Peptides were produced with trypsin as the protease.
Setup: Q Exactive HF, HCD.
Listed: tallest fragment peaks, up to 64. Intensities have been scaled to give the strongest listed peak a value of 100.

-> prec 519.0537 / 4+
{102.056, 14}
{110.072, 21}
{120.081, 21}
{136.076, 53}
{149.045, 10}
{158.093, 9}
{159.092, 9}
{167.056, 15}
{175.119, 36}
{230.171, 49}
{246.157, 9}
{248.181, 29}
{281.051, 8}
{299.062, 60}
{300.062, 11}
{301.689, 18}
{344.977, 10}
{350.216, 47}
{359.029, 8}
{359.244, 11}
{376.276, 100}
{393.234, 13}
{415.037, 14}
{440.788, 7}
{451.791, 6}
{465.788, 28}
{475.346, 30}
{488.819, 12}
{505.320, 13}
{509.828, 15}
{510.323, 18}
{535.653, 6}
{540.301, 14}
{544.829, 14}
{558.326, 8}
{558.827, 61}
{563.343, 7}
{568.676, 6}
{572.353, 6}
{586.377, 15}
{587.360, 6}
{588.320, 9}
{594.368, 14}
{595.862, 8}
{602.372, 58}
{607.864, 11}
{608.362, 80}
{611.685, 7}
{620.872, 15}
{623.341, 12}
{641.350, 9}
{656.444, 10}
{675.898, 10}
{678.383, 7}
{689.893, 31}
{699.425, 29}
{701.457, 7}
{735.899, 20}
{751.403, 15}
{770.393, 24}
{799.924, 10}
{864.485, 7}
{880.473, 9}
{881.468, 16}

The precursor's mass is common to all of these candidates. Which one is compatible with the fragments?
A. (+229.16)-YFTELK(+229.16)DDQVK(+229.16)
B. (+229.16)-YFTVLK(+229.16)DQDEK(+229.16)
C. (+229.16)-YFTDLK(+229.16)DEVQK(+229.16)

Best fit: A

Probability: 0.99
What each peak is: imm(E) = 102.056 | imm(F) = 120.081 | imm(Y) = 136.076 | intact tag = 230.171 | y1 = 376.276 | b1 = 393.234 | y2 = 475.346 | b2 = 540.301 | y3-NH3 = 586.377 | int K(+229.16)DD = 588.320 | y6²⁺ = 595.862 | b6²⁺ = 620.872 | b3-H2O = 623.341 | b3 = 641.350 | b7²⁺ = 678.383 | b8²⁺ = 735.899 | b4 = 770.393 | b9²⁺ = 799.924